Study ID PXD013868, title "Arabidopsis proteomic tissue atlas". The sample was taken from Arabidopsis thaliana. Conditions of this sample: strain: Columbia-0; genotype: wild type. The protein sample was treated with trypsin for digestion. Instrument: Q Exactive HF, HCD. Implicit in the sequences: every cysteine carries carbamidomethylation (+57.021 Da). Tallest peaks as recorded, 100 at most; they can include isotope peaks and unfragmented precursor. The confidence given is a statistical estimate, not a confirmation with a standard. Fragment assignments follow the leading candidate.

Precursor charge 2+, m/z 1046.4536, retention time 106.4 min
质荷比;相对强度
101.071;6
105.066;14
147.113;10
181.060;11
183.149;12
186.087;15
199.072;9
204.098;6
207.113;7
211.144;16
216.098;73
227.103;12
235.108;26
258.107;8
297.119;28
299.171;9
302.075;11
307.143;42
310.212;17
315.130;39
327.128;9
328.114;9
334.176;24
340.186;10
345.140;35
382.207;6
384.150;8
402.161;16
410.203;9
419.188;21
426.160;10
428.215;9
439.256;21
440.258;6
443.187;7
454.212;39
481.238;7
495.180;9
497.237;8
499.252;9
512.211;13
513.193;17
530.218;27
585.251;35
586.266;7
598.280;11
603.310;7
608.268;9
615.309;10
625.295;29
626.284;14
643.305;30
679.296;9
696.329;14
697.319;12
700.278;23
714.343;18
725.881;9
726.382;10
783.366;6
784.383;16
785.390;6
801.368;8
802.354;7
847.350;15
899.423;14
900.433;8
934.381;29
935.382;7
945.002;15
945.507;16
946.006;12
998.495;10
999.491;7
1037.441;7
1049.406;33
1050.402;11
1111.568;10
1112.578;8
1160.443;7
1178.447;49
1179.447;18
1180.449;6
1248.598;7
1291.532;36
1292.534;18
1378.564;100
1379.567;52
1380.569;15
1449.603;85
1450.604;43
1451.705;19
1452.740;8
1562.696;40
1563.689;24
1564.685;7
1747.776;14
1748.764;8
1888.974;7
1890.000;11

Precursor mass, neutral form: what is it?
The value is 2090.893 Da, the product of (m/z − 1.00728) and 2.

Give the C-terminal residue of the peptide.
K = lysine.

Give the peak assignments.
y(1) +K (147.113) | y(2) +C (307.143) | y(3) +F (454.212) | y(4) +M (585.251) | y(5) +D (700.278) | y(6) +F (847.350) | y(7) +S (934.381) | y(8) +D (1049.406) | y(9) +E (1178.447) | y(10) +L (1291.532) | y(11) +S (1378.564) | y(12) +A (1449.603) | y(13) +L (1562.696) | y(15) +GQ (1747.776) | b(2) +SQ (216.098) | b(3) +E (345.140) | b(4) +G (402.161) | b(5) +Q (530.218) | b(6) +L (643.305) | b(7) +A (714.343) | b(8) +S (801.368) | y(9)-H2O (1160.443) | b(2)-NH3 (199.072) | b(3)-H2O (327.128) | b(3)-NH3 (328.114) | b(4)-H2O (384.150) | b(5)-H2O (512.211) | b(5)-NH3 (513.193) | b(6)-H2O (625.295) | b(6)-NH3 (626.284) | b(7)-H2O (696.329) | b(7)-NH3 (697.319) | b(8)-H2O (783.366) | a(6) (615.309) | precursor-H2O++ (1037.441) | internal-GQ (186.087) | internal-QE (258.107) | internal-QEG-H2O (297.119) | internal-GQL (299.171) | internal-QEG (315.130) | internal-EGQL (428.215) | internal-QEGQ (443.187) | immonium Q (101.071) | y(7) M+1 (935.382) | y(8) M+1 (1050.402) | y(9) M+1 (1179.447) | y(9) M+2 (1180.449) | y(10) M+1 (1292.534) | y(11) M+1 (1379.567) | y(11) M+2 (1380.569) | y(12) M+1 (1450.604) | y(13) M+1 (1563.689) | y(13) M+2 (1564.685)

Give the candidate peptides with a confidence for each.
1) SQEGQLASLEDSFDMFCK	confident, 99%
Probable co-eluting peptide: YAVICQENGLVPIVEPEILVDGSHDIQK/3 at m/z 1045.87, with b(2) (235.108) | b(3) (334.176) | y(8) (899.423) | y(9) (998.495) | y(10) (1111.568)